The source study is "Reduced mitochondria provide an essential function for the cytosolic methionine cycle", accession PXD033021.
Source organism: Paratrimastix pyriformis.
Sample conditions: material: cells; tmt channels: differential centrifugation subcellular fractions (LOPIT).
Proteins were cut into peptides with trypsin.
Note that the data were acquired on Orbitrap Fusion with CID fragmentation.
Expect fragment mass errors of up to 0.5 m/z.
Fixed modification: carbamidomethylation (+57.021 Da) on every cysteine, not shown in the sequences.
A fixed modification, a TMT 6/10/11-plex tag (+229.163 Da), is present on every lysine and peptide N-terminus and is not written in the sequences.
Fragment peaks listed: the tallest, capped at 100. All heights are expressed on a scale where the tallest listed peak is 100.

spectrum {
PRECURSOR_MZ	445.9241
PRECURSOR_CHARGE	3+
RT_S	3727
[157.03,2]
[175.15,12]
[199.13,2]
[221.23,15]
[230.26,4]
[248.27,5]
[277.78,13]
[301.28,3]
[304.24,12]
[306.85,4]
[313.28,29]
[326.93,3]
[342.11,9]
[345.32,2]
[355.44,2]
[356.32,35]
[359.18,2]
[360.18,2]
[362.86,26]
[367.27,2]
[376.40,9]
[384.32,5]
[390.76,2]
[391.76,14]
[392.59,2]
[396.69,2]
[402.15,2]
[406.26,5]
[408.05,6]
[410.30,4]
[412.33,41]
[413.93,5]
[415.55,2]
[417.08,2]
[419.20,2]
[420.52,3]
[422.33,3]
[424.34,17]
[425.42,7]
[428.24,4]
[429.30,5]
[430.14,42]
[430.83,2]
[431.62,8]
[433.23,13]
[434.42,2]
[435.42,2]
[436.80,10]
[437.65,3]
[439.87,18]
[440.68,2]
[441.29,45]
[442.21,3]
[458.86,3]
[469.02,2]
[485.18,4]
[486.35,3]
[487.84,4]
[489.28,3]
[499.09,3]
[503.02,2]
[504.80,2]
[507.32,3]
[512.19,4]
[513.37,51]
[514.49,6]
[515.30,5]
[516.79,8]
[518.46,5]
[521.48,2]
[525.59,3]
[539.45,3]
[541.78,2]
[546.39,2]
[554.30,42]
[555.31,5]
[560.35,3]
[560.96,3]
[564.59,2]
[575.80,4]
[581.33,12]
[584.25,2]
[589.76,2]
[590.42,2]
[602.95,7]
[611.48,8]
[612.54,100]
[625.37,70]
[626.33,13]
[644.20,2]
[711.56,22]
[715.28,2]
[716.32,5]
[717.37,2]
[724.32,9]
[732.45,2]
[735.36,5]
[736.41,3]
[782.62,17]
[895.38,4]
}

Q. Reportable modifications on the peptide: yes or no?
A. No modification to report.

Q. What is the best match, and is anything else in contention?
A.
  APDVVALHER [0.99]

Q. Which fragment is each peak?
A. {"175.15": "y1", "304.24": "y2", "441.29": "y3", "221.23": "y3(2+)", "554.30": "y4", "277.78": "y4(2+)", "625.37": "y5", "313.28": "y5(2+)", "724.32": "y6", "362.86": "y6(2+)", "412.33": "y7(2+)", "301.28": "b1", "513.37": "b3", "612.54": "b4", "711.56": "b5", "356.32": "b5(2+)", "782.62": "b6", "391.76": "b6(2+)", "516.79": "b8(2+)", "581.33": "b9(2+)", "424.34": "y3-NH3", "442.21": "y3 isotope", "514.49": "b3 isotope", "555.31": "y4 isotope", "626.33": "y5 isotope"}

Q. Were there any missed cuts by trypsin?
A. No.